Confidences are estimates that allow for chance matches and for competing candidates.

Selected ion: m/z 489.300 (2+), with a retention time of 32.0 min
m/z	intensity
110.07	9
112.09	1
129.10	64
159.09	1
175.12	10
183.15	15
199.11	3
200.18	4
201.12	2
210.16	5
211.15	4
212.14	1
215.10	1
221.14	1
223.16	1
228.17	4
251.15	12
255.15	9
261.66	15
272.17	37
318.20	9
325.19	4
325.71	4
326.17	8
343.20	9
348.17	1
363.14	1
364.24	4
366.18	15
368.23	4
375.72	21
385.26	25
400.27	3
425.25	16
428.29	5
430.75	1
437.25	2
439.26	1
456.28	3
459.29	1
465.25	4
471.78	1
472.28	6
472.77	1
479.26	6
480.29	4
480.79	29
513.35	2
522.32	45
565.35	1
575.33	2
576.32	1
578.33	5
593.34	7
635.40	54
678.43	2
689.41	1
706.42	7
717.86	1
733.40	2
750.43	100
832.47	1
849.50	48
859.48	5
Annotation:
175.12	y1
272.17	y2
385.26	y3
522.32	y4
261.66	y4²⁺
635.40	y5
318.20	y5²⁺
750.43	y6
375.72	y6²⁺
849.50	y7
425.25	y7²⁺
228.17	b2
343.20	b3
456.28	b4
593.34	b5
706.42	b6
255.15	y2-NH3
368.23	y3-NH3
733.40	y6-NH3
832.47	y7-NH3
210.16	b2-H2O
211.15	b2-NH3
325.19	b3-H2O
326.17	b3-NH3
439.26	b4-NH3
575.33	b5-H2O
200.18	a2
428.29	a4
565.35	a5
678.43	a6
480.29	p-H2O²⁺
480.79	p-NH3²⁺
215.10	VN(+0.98) internal
223.16	LH-CO internal
251.15	LH internal
364.24	LHL internal
366.18	N(+0.98)LH internal
465.25	VN(+0.98)LH internal
479.26	N(+0.98)LHL internal
110.07	immonium H
112.09	immonium R-NH3
Peptide call: KVN(+0.98)LHLPR
Confidence: confident, 99%
Modified residues: deamidation on N3
Elemental formula: C44H76N14O11
Share of listed intensity explained: 81%
Bond coverage: 7 of 7
Protein match: Serpin B13 (SERPINB13, Q9UIV8)
Location: 280-287
Observed mass: 976.585 Da

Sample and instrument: The biological source of the sample is Homo sapiens. Proteins were digested with trypsin. These are HCD spectra.